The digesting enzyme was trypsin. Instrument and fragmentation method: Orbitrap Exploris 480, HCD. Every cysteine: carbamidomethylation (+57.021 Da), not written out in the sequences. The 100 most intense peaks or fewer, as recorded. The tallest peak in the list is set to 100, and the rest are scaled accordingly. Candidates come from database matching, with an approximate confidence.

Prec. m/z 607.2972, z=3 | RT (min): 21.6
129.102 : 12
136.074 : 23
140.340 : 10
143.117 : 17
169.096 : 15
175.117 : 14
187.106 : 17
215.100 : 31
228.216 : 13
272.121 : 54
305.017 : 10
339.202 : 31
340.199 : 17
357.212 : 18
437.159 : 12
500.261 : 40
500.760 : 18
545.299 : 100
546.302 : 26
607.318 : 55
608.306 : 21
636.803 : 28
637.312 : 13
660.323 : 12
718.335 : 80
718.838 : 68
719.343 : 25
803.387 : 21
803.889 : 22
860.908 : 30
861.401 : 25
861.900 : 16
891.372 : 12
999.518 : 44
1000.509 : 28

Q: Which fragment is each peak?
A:
ion	m/z
y1	175.117
y5	545.299
y6	660.323
y9	999.518
y9²⁺	500.261
y12²⁺	636.803
y13²⁺	718.335
y15²⁺	803.387
y16²⁺	860.908
b2	215.100
b3	272.121
a2	187.106
int. YSAD	437.159
immonium Y	136.074
y9²⁺ M+1	500.760
y5 M+1	546.302
y13²⁺ M+1	718.838
y13²⁺ M+2	719.343
y15²⁺ M+1	803.889

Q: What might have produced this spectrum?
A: VDGIYSADPNKDPTATR
Chance of being right: 99%

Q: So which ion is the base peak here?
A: The peak at m/z 545.299 is assigned to y5, which represents the last 5 residues (PTATR), charge 1+.

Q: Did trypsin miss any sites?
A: The peptide has 1, after K11.

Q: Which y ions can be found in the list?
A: y1, y5, y6, y9, y12, y13, y15 and y16.